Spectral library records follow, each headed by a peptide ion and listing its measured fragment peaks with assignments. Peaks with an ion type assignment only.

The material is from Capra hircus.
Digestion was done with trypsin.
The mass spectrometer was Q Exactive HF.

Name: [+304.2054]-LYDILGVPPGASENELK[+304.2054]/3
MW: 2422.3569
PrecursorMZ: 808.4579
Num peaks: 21
102.055 6 Imm-E
136.076 20 Imm-Y
226.119 11 int(PGA)
252.134 6 int(PPG)
305.209 20 intact tag
390.300 5 a_1
418.293 33 b_1
451.314 38 y_1
564.399 16 y_2
581.357 14 b_2
624.837 14 y_9^2+
673.365 31 y_10^2+
693.440 5 y_3
696.383 100 b_3
790.452 5 y_4-17
918.513 5 y_5-18
922.560 20 b_5
979.571 48 b_6
1078.648 8 b_7
1248.671 6 y_9
1345.737 5 y_10
Confidence: 0.99

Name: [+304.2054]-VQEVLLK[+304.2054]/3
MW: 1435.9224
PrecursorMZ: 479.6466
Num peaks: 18
101.071 20 Imm-Q
102.055 25 Imm-E
229.119 3 int(EV)
230.114 3 int(QE-28)
258.109 9 int(QE)
305.209 25 intact tag
376.285 8 a_1
404.277 78 b_1
451.314 65 y_1
504.342 3 a_2
532.336 44 b_2
564.398 39 y_2
633.386 16 a_3
661.378 100 b_3
677.486 13 y_3
732.455 7 a_4
760.443 28 b_4
873.529 6 b_5
Confidence: 0.98

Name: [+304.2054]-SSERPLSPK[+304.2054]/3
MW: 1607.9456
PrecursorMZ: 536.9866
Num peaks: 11
102.056 22 Imm-E
112.087 33 Imm-R-17
274.690 40 y_2^2+
382.714 45 b_4^2+
392.240 45 b_1
451.318 91 y_1
479.278 24 b_2
548.371 100 y_2
608.315 41 b_3
747.390 73 b_4-17
1158.634 25 b_8
Confidence: 0.99